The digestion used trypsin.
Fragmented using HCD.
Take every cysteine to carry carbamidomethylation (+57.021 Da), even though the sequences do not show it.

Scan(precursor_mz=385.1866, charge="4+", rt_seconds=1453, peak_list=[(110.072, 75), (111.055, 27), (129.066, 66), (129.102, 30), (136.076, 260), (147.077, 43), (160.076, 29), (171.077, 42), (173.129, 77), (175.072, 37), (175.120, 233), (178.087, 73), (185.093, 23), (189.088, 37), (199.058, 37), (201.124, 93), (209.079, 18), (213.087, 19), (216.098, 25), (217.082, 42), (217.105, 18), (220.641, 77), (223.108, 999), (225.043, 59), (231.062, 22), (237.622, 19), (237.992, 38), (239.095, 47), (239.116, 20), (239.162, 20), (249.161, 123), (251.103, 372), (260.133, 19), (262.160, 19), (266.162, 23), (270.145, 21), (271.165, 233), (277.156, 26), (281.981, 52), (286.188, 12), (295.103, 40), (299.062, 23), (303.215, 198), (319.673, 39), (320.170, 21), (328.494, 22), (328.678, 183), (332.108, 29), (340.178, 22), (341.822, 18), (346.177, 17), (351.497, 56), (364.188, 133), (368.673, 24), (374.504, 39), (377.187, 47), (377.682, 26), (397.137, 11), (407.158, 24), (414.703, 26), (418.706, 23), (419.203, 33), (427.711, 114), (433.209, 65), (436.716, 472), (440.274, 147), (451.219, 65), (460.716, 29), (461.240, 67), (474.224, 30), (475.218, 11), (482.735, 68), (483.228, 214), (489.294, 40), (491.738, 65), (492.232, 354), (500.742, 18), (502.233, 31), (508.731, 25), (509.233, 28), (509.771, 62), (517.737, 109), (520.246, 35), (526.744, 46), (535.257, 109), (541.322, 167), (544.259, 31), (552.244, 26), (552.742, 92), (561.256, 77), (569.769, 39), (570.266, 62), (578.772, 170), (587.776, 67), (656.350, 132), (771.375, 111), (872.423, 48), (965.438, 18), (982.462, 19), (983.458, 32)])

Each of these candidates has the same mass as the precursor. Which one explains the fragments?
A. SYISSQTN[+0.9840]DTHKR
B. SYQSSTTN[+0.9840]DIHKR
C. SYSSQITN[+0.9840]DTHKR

Answer: A
Counting the matched b and y ions gives 17 for A, 5 for B and 12 for C.

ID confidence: firm, 99%
Fragment assignments: {"a2": 223.108, "y7^2+": 436.716, "b2": 251.103, "y8-17^2+": 492.232, "Imm-Y": 136.076, "y4^2+": 271.165, "y1": 175.120, "y2": 303.215, "y5^2+": 328.678, "y10-18^2+": 578.772, "y4": 541.322, "y3": 440.274, "b3": 364.188, "y5": 656.350, "internal YI-28": 249.161, "y7-18^2+": 427.711, "y6": 771.375, "y9-18^2+": 535.257, "internal IS": 201.124, "internal IS-28": 173.129, "y3^2+": 220.641, "Imm-H": 110.072, "y10^2+": 587.776, "b4-18": 433.209, "b4": 451.219, "y8-18^2+": 491.738, "y7": 872.423, "y6-18^2+": 377.187, "internal SS-28": 147.077, "internal TN[+0.9840]": 217.082, "y5-18^2+": 319.673, "internal TN[+0.9840]-28": 189.088, "internal SS": 175.072, "b5-18": 520.246, "y8-17": 983.458, "y9^2+": 544.259, "internal TN[+0.9840]D": 332.108, "y6-17^2+": 377.682, "internal YI": 277.156, "internal SQ": 216.098, "internal HK": 266.162, "internal N[+0.9840]D": 231.062, "internal TH": 239.116, "y4-18^2+": 262.160, "y8^2+": 500.742, "b3-18": 346.177, "y2-17": 286.188}